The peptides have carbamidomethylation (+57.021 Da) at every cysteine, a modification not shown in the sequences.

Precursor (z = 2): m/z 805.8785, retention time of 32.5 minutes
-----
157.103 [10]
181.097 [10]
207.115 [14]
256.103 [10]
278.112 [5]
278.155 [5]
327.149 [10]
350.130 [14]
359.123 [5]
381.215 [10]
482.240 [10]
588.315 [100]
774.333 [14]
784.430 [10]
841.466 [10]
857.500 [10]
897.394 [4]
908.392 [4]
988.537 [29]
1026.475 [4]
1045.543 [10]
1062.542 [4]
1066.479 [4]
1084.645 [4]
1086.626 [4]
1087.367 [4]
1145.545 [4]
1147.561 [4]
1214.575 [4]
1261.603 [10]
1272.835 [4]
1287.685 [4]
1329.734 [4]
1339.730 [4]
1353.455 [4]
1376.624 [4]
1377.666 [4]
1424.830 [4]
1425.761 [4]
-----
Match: SFDDTGFGPVPASWK
ID confidence: confident
Runners-up: -
PTMs: none; Elemental formula: C75H103N17O23; Theoretical neutral mass: 1609.7413 Da; Share of listed intensity explained: 54%; Bonds covered: 7 of 14; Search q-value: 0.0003; Taxon: Cicer arietinum; Order not shown by the fragments: S1-F2, D4-T5, P9-V10, P11-K15
Fragment ions: 207.12: a2, 350.13: b3, 588.32: y5, 784.43: y7, 841.47: y8, 988.54: y9, 1045.54: y10, 1261.60: y12, 1376.62: y13

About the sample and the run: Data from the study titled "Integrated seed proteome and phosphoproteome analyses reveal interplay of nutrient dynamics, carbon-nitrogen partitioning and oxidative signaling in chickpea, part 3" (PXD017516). Biological source: Cicer arietinum. Phosphoproteome study of chickpea seeds across three sequential developmental phases (nutrient synthesis, accumulation and utilization), spanning the photoheterotrophic developing seed to mature and germinating seeds. TiO2-enriched phosphopeptides from each phase were analysed in triplicate. Proteins were proteolysed with trypsin. The instrument in this experiment was TripleTOF 6600.